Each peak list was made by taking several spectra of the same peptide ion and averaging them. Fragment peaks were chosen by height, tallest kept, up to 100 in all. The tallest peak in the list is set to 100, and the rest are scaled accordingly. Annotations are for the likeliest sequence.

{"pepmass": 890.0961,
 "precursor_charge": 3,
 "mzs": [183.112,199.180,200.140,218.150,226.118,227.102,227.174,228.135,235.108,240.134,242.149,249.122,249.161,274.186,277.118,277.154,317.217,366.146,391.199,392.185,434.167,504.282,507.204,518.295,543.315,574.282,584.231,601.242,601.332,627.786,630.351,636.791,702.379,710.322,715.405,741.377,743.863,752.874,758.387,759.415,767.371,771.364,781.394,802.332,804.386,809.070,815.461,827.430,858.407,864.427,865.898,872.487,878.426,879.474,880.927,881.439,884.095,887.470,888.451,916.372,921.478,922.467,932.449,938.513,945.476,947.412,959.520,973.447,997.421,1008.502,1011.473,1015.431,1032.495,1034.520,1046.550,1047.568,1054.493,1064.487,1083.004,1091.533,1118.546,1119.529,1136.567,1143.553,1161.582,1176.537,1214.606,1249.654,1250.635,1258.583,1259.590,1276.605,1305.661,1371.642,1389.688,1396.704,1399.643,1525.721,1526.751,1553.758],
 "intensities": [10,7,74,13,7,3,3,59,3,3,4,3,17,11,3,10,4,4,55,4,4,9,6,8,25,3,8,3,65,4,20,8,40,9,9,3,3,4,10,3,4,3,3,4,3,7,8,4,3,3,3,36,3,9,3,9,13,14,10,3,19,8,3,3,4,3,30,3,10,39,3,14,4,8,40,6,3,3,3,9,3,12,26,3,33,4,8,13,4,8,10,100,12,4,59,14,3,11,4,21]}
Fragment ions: y(2) +AK at 218.15; y(3) +V at 317.22; y(5) +PE at 543.32; y(6) +S at 630.35; y(7) +Q at 758.39; y(8) +Y at 921.48; y(9) +S at 1008.50; y(10) +Q at 1136.57; y(11) +L at 1249.65; y(12) +F at 1396.70; y(13) +E at 1525.72; y(14) 2+ +K at 827.43; y(18) 2+ at 1034.52; y(19) 2+ +N at 1091.53; b(5) at 601.24; b(8) +AEN(+0.98) at 916.37; b(9) +V at 1015.43; b(10) +K at 1143.55; b(11) 2+ +E at 636.79; b(12) 2+ +F at 710.32; b(20) 2+ at 1176.54; y(2)-H2O at 200.14; y(7)-NH3 at 741.38; y(10)-H2O at 1118.55; y(10)-NH3 at 1119.53; y(19)-NH3 2+ at 1083.00; b(4)-H2O 2+ at 235.11; b(5)-NH3 at 584.23; b(9)-H2O at 997.42; b(11)-H2O 2+ at 627.79; b(15)-NH3 2+ at 865.90; b(16)-NH3 2+ at 947.41; b(17)-NH3 2+ at 1011.47; b(18)-H2O 2+ at 1054.49; p-H2O 3+ at 884.10; internal VKEF at 504.28; internal KEFL at 518.30; y(8) isotope at 922.47
Best hit: EDNKNAEN(+0.98)VKEFLQSYQSPEVAK
Match confidence: low, 50%
Other possibilities: EDNKN(+0.98)AENVKEFLQSYQSPEVAK, low, 40%; EDN(+0.98)KNAENVKEFLQSYQSPEVAK, very low, 5%
The peaks do not settle the modification site.
Organism: Escherichia coli

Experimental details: Material from Escherichia coli was analysed. Method used for fragmentation: HCD.